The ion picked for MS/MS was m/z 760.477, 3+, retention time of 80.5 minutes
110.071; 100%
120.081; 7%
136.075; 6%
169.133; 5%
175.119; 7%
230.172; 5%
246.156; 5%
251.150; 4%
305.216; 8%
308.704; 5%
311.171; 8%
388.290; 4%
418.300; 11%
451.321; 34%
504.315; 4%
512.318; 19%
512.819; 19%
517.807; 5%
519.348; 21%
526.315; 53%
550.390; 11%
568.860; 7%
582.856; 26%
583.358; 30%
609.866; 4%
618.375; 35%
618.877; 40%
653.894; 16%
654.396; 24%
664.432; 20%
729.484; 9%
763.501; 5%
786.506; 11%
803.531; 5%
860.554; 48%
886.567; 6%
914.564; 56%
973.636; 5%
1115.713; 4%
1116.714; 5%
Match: [TMTpro]-LTPLGQHLAALPVNVK[TMTpro] (near certain)
PTMs: a TMTpro tag on the N-terminus and a TMTpro tag on K16; Chemical formula: C93[13C]14H181N23[15N]4O26; Intensity explained: 86%; Backbone bonds with an ion: 14 of 15; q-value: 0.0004; Precursor neutral mass: 2278.409 Da
Marked peaks:
110.071: imm. H
914.564: b(6)
526.315: b(7)++
860.554: y(5)
618.877: b(9)++ M+1
618.375: b(9)++
451.321: y(1)
583.358: b(8)++ M+1
582.856: b(8)++
654.396: b(10)++ M+1
519.348: b(2)
664.432: y(3)
653.894: b(10)++
418.300: b(1)
550.390: y(2)
786.506: b(5)
729.484: b(4)
311.171: PVN internal
305.216: tag ion
886.567: a(6)
973.636: y(6)
517.807: b(7)-NH3++
763.501: y(4)
1116.714: y(8) M+1
251.150: HL internal
609.866: b(9)-NH3++
1115.713: y(8)

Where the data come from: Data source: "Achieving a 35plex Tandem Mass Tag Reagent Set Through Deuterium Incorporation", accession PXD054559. Taxonomy: Homo sapiens. Recorded for this sample: material: cells. Digested with trypsin. The experiment used HCD for fragmentation.